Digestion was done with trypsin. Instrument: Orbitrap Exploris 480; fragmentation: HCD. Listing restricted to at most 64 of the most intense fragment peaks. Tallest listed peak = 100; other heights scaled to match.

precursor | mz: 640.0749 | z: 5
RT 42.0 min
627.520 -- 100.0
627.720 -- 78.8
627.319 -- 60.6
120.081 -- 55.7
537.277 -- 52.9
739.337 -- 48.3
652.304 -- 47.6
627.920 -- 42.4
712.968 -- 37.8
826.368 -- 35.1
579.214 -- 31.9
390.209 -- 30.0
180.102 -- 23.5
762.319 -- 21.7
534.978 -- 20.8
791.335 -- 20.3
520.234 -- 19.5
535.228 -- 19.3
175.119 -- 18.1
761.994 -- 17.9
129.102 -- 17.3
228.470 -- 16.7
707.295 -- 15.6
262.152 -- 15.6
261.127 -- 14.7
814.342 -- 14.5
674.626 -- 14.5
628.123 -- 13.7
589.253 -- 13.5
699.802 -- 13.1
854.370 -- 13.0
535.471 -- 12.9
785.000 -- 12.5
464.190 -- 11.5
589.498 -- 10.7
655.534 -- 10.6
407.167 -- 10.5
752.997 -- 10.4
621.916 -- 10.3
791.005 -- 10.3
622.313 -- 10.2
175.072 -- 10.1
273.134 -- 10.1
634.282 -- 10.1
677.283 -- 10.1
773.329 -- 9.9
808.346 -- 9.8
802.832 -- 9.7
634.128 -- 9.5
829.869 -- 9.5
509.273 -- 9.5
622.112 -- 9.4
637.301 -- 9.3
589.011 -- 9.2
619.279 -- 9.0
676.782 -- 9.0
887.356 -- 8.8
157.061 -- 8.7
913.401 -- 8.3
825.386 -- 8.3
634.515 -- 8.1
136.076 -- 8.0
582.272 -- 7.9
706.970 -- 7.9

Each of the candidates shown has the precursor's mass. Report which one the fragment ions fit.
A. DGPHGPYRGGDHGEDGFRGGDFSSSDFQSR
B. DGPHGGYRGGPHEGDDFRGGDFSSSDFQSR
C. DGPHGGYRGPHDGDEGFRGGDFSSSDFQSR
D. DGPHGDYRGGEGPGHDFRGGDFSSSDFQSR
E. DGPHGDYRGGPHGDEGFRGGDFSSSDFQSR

Chosen: D (DGPHGDYRGGEGPGHDFRGGDFSSSDFQSR). For the b and y ions, the match counts are 16 for A, 17 for B, 16 for C, 19 for D and 17 for E.

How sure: high, 99%
Peak labels: 120.08 -> imm. F, 537.28 -> y4, 739.34 -> y6, 652.30 -> y5, 712.97 -> b21(3+), 826.37 -> y7, 579.21 -> b6, 390.21 -> y3, 791.34 -> b23(3+) isotope, 175.12 -> y1, 761.99 -> b22(3+), 262.15 -> y2, 674.63 -> b20(3+), 854.37 -> y15(2+), 464.19 -> b5, 407.17 -> b4, 791.01 -> b23(3+), 175.07 -> internal SS, 677.28 -> b14(2+) isotope, 802.83 -> b16(2+), 676.78 -> b14(2+), 887.36 -> b26(3+), 157.06 -> internal SS-18, 913.40 -> y8, 136.08 -> imm. Y